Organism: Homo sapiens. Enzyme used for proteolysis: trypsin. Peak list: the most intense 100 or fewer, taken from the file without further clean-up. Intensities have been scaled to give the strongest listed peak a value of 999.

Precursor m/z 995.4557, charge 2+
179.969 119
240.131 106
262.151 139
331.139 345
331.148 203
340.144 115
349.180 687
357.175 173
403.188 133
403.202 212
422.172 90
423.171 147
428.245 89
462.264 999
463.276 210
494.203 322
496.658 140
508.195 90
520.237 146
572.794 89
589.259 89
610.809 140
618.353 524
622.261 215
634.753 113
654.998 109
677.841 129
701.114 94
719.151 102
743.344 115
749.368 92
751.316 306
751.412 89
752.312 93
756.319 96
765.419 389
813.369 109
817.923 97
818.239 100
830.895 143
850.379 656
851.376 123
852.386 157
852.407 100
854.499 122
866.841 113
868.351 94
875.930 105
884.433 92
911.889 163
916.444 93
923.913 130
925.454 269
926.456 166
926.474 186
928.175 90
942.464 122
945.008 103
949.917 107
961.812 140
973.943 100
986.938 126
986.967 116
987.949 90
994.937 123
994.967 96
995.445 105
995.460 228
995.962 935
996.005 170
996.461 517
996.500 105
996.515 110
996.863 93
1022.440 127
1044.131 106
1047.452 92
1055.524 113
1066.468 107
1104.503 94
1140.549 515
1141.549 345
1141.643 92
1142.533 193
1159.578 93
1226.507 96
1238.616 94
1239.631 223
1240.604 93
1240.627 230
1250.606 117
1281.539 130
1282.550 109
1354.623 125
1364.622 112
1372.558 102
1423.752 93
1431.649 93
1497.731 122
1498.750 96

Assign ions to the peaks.
262.15 y(2), 349.18 y(3), 462.26 y(4), 618.35 y(6), 765.42 y(7), 925.45 y(8), 1140.55 y(10), 1239.63 y(11), 331.15 b(2), 494.20 b(3), 622.26 b(4), 751.32 b(5), 850.38 b(6), 1372.56 b(10), 1047.45 b(8)-H2O, 986.94 precursor-NH3++, 995.46 precursor++, 357.18 int. QEV, 520.24 int. YQEV, 851.38 b(6) iso1, 926.46 y(8) iso1, 1141.55 y(10) iso1, 1240.63 y(11) iso1

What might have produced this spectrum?
(cam)-IC(cam)YQEVSQC(cam)FGVLSSR
Certainty: probable